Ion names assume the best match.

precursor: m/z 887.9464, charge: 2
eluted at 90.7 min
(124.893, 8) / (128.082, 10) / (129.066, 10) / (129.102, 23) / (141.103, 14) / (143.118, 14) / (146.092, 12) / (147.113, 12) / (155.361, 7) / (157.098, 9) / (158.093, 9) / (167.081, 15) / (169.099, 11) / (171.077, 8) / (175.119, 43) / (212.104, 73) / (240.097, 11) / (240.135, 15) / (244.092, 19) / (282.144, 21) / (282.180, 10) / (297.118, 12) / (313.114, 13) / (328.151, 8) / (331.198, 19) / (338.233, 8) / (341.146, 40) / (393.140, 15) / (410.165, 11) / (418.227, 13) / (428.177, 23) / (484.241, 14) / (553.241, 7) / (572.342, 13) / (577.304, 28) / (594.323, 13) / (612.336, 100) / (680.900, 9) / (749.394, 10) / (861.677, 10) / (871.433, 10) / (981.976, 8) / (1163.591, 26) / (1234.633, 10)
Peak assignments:
147.113	y1 +K
331.198	y3 +PS
418.227	y4 +S
612.336	y6 +PP
749.394	y7 +H
1163.591	y11
1234.633	y12 +A
212.104	b2 +PN
341.146	b3 +E
428.177	b4 +S
129.102	y1-H2O
594.323	y6-H2O
410.165	b4-H2O
141.103	int. AP-CO
169.099	int. AP
244.092	int. NE
282.144	int. PPS
282.180	int. LAP
First choice: PNESLAPMSVHPPSPSK (confidence 99%)
PTMs: none; Molecular formula: C77H123N21O25S; Source protein: Uncharacterized protein (CHLRE_10g450450v5, A0A2K3DB52); Residues the ladder does not order: P1-N2, P7-V10, P15-S16

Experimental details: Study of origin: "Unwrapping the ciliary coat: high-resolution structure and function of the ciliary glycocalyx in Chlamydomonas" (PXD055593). The material is from Chlamydomonas reinhardtii. Experimental condition: strain: M32; genotype: wild type; material: isolated cilia. The protease here was trypsin. Instrument = Q Exactive HF; fragmentation = HCD.